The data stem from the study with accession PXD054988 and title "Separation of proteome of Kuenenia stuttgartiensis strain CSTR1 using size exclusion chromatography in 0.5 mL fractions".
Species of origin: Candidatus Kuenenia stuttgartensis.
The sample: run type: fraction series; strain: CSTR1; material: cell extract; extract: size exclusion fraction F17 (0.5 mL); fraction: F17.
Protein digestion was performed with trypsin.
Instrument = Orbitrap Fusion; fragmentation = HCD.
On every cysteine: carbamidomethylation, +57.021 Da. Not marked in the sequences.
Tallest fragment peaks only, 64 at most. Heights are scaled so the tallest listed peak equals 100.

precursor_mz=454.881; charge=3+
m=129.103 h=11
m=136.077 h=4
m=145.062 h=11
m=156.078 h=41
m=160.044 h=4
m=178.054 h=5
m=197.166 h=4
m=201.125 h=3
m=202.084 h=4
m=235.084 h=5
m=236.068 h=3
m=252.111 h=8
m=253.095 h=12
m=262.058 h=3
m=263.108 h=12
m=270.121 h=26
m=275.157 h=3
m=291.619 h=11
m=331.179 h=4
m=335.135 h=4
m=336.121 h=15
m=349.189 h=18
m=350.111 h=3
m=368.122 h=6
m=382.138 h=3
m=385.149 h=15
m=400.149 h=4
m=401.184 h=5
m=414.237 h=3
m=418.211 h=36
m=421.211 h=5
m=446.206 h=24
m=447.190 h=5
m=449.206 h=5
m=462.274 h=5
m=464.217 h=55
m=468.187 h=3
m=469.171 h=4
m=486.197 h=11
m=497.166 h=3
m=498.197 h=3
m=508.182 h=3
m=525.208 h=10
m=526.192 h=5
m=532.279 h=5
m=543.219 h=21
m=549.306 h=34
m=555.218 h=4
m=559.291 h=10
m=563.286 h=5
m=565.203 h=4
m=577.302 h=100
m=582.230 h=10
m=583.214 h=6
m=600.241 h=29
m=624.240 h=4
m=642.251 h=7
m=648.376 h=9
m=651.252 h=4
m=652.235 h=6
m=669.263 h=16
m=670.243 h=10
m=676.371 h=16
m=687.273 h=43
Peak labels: 136.077 imm(Y), 145.062 internal-SG, 156.078 y1, 202.084 internal-SGG, 252.111 y2-H2O, 253.095 y2-NH3, 263.108 y5-H2O 2+, 270.121 y2, 291.619 y6-H2O 2+, 331.179 b3-H2O, 335.135 y7-H2O 2+, 336.121 internal-GYD, 349.189 b3, 368.122 y3-NH3, 385.149 y3, 446.206 b4-H2O, 447.190 b4-NH3, 449.206 prec-NH3 3+, 464.217 b4, 468.187 y4-H2O, 469.171 y4-NH3, 486.197 y4, 525.208 y5-H2O, 526.192 y5-NH3, 543.219 y5, 549.306 a5, 559.291 b5-H2O, 577.302 b5, 582.230 y6-H2O, 583.214 y6-NH3, 600.241 y6, 648.376 a6, 669.263 y7-H2O, 670.243 y7-NH3, 676.371 b6, 687.273 y7
Possible peptides:
- KGYDIVSGGTDNH 99%
Mods: none
Molecular formula: C57H87N17O22
Calculated monoisotopic mass: 1361.6212 Da
Explained intensity: 80%
Backbone bonds with an ion: 10 of 12
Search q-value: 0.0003
Protein: Serine hydroxymethyltransferase (glyA, A0A2C9CE24)
Protein positions: 299-311
Precursor neutral mass: 1361.621 Da
Termini: one end was not made by the enzyme
Order not fixed by the main ion series: K1-Y3